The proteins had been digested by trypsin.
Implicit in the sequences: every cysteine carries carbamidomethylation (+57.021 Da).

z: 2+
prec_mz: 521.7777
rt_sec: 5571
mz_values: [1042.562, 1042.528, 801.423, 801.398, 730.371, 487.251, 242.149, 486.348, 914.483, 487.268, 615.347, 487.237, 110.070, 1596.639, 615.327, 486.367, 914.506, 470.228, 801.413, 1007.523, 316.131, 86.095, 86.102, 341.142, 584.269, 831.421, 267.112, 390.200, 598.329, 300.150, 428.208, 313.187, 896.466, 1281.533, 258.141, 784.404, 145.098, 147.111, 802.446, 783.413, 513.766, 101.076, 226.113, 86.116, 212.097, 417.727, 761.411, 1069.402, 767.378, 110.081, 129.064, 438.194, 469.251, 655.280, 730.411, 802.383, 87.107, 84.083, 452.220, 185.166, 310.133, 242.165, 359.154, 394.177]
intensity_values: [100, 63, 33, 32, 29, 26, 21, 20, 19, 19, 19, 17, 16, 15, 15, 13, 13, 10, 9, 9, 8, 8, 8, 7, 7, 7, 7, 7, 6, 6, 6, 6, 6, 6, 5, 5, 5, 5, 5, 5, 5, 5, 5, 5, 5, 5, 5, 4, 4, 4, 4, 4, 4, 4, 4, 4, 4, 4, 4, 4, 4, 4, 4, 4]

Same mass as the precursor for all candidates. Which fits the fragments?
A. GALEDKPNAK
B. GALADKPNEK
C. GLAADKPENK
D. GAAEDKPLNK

Answer: B (GALADKPNEK).

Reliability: very strong, 99%
Interpreted peaks:
  730.371 y6
  487.251 y4
  242.149 b3
  914.483 y8
  615.347 y5
  470.228 y4-17
  801.413 y7
  86.095 immonium L/I
  341.142 int. PNE
  390.200 y3
  598.329 y5-17
  428.208 b5
  313.187 b4
  896.466 y8-18
  258.141 y2-18
  147.111 y1
  783.413 y7-18
  129.064 b2